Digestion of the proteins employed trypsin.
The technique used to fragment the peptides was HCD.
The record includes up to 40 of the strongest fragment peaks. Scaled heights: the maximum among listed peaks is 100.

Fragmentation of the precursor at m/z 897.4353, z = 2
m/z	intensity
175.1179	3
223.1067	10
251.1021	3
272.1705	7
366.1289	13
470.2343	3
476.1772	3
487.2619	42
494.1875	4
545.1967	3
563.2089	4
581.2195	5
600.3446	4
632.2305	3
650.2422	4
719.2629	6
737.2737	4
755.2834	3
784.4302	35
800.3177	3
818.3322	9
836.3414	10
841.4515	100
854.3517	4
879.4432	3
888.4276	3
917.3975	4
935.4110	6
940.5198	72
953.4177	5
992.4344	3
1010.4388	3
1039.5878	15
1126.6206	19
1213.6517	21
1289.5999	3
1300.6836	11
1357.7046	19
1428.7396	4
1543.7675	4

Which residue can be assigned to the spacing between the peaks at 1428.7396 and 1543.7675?
Here the gap is 115.0279, a match for aspartate (D) with its residue mass of 115.0269.

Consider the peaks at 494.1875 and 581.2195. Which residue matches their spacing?
The separation is 87.0320, consistent with serine (S) at residue mass 87.0320.

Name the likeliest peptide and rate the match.
SYDAGSSSVVGPSLPSQR
Estimated confidence: 99%
Other possibilities: none

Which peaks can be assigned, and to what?
175.1179 y1 | 223.1067 a2 | 251.1021 b2 | 366.1289 b3 | 470.2343 y4-NH3 | 476.1772 b5-H2O | 487.2619 y4 | 494.1875 b5 | 563.2089 b6-H2O | 581.2195 b6 | 600.3446 y5 | 650.2422 b7-H2O | 737.2737 b8-H2O | 755.2834 b8 | 784.4302 y7 | 836.3414 b9-H2O | 841.4515 y8 | 854.3517 b9 | 888.4276 p-H2O²⁺ | 935.4110 b10-H2O | 940.5198 y9 | 953.4177 b10 | 992.4344 b11-H2O | 1010.4388 b11 | 1039.5878 y10 | 1126.6206 y11 | 1213.6517 y12 | 1289.5999 b14-H2O | 1300.6836 y13 | 1357.7046 y14 | 1428.7396 y15 | 1543.7675 y16

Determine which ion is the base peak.
At m/z 841.4515 the ion is y8, which denotes the last 8 residues (GPSLPSQR), charge 1+.

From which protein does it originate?
Uncharacterized protein (FGENESH: predicted gene_13.198, A0A0K3CP80, Rhodotorula toruloides), residues 162 to 179 (other genes whose proteins hold it: 1).

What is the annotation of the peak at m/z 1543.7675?
That peak, m/z 1543.7675, is y16: the last 16 residues (DAGSSSVVGPSLPSQR), charge 1+.